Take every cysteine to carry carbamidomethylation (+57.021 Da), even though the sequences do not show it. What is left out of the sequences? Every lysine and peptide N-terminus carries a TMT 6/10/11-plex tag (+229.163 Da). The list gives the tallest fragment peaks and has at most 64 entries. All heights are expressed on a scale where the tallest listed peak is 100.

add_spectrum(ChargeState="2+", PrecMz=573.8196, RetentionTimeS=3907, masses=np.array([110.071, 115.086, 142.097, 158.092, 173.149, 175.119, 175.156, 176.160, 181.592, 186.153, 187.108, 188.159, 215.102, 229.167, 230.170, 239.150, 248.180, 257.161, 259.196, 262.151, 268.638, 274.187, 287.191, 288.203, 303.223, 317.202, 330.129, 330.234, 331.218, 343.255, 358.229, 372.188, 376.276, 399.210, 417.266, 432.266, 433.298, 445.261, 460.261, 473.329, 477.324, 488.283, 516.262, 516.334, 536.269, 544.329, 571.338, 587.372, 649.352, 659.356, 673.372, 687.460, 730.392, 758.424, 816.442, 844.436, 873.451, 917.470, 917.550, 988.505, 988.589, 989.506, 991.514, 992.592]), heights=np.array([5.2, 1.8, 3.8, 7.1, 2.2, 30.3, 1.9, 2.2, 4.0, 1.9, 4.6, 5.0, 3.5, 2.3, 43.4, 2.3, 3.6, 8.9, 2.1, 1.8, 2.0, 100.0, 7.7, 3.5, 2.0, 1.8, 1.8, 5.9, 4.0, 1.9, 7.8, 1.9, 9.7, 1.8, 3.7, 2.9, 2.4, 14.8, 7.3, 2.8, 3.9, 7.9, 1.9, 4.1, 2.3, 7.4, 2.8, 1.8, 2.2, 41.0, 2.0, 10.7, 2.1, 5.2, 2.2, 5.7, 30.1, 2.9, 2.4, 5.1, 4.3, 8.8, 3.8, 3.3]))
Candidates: {"GASVDVDVR": "99%"}
Formula: C45[13C]4H84N13[15N]O17 | Mass error: +0.3 ppm | Cleavages seen: 8 of 8 | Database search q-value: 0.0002 | Protein match: Large ribosomal subunit protein uL23m (MRPL23, A0A8D1GMG0) | Location: 116-124 | Taxon: Sus scrofa
Fragment annotation:
mz,ion
158.092,y1-NH3
175.119,y1
187.108,int. SV
215.102,int. VD
230.170,whole tag
257.161,y2-NH3
259.196,a1
274.187,y2
287.191,b1
330.129,int. DVD
330.234,a2
358.229,b2
372.188,y3-NH3
417.266,a3
445.261,b3
488.283,y4
516.334,a4
544.329,b4
659.356,b5
758.424,b6
873.451,b7

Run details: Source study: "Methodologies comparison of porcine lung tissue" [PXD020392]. The origin of the sample is Sus scrofa domesticus. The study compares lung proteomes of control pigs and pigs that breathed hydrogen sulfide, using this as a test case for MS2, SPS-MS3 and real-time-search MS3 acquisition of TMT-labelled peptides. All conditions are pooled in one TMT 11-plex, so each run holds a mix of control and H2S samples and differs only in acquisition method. Sample conditions: material: lung tissue; tmt mix: control and hydrogen sulfide inhalation lung samples; fraction: fraction 4. Digestion was done with trypsin. Spectra were acquired by HCD fragmentation; the instrument was Orbitrap Fusion Lumos.